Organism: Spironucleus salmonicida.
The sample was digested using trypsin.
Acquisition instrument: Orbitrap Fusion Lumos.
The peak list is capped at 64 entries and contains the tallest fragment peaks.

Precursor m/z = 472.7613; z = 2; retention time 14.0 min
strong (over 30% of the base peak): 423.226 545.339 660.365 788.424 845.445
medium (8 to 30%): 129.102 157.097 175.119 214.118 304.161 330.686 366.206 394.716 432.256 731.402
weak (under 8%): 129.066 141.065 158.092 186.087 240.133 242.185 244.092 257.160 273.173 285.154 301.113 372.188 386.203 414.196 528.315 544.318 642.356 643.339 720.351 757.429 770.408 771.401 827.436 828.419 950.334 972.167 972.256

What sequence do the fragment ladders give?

The uncharged mass of the precursor at m/z 472.7613 (2+) is 943.508 Da.

In the y series, reading runs from the C-terminus and begins at water plus a proton (19.018):
y1 175.119: +156.101 = R
y2 304.161: +129.042 = E
y3 432.256: +128.095 = K
y4 545.339: +113.083 = L/I
y5 660.365: +115.026 = D
y6 731.402: +71.037 = A
y7 788.424: +57.022 = G
y8 845.445: +57.021 = G
Interval from the last y ion to the full peptide (MH+): 99.07 = V

b ladder as read from the N-terminus, with a proton (1.007) as the base:
b? 157.097: +156.090 = a gap (could be R, or G + V, in either order)
b? 214.118: +57.021 = G
b? 285.154: +71.036 = A
b? 770.408: +485.254 = an unassigned stretch
The gap from the last b ion to the whole peptide (MH+, less water) is 156.10, which corresponds to R

The matching sequence is VGGADLKER, which has a calculated mass of 943.509 Da. The mass differences alone cannot distinguish L from I.

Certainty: confident
Matched peaks: int(GA) (129.066), a2 (129.102), b2 (157.097), y1-NH3 (158.092), y1 (175.119), int(GGA) (186.087), b3 (214.118), int(LK) (242.185), int(GAD) (244.092), a4 (257.160), y4^2 (273.173), b4 (285.154), int(GGAD) (301.113), y2 (304.161), y5^2 (330.686), y6^2 (366.206), y7-NH3^2 (386.203), y7^2 (394.716), y8^2 (423.226), y3 (432.256), y4-NH3 (528.315), y4 (545.339), y5-H2O (642.356), y5-NH3 (643.339), y5 (660.365), y6 (731.402), b8 (770.408), y7-NH3 (771.401), y7 (788.424), y8-H2O (827.436), y8-NH3 (828.419), y8 (845.445)